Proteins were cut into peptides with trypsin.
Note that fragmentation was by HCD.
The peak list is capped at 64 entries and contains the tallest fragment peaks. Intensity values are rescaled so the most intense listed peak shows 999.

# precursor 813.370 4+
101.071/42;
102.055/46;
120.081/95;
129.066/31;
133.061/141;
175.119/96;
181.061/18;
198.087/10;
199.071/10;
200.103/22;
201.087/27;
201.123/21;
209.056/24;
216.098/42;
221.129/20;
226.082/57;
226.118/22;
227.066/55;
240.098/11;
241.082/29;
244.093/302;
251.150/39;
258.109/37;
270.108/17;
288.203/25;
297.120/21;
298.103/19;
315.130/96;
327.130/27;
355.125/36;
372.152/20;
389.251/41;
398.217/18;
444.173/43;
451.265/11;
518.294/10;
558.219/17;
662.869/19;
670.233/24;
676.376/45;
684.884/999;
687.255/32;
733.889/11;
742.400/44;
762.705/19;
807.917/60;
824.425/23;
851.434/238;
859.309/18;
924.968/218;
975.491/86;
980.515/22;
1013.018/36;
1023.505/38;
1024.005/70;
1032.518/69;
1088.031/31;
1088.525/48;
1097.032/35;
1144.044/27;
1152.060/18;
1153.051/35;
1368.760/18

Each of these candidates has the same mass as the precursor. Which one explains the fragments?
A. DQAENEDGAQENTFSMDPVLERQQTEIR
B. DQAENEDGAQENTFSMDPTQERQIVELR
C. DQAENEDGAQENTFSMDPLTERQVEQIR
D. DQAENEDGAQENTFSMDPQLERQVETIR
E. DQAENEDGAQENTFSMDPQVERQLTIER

Selected: D, DQAENEDGAQENTFSMDPQLERQVETIR.

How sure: 0.99
Labelled peaks: [(175.12, "y1"), (288.20, "y2"), (389.25, "y3"), (518.29, "y4"), (451.27, "y7 2+"), (1368.76, "y11"), (684.88, "y11 2+"), (742.40, "y12 2+"), (807.92, "y13 2+"), (851.43, "y14 2+"), (924.97, "y15 2+"), (975.49, "y16 2+"), (1032.52, "y17 2+"), (1097.03, "y18 2+"), (244.09, "b2"), (315.13, "b3"), (444.17, "b4"), (558.22, "b5"), (687.26, "b6"), (859.31, "b8"), (676.38, "y11-NH3 2+"), (733.89, "y12-NH3 2+"), (1023.51, "y17-H2O 2+"), (1024.01, "y17-NH3 2+"), (1088.03, "y18-H2O 2+"), (1088.53, "y18-NH3 2+"), (1152.06, "y19-H2O 2+"), (226.08, "b2-H2O"), (227.07, "b2-NH3"), (297.12, "b3-H2O"), (298.10, "b3-NH3"), (670.23, "b6-NH3"), (216.10, "a2"), (129.07, "int GA"), (200.10, "int QA"), (201.09, "int AE"), (226.12, "int PQ"), (240.10, "int QE-H2O"), (258.11, "int QE"), (372.15, "int QEN"), (101.07, "immonium Q"), (102.06, "immonium E"), (120.08, "immonium F")]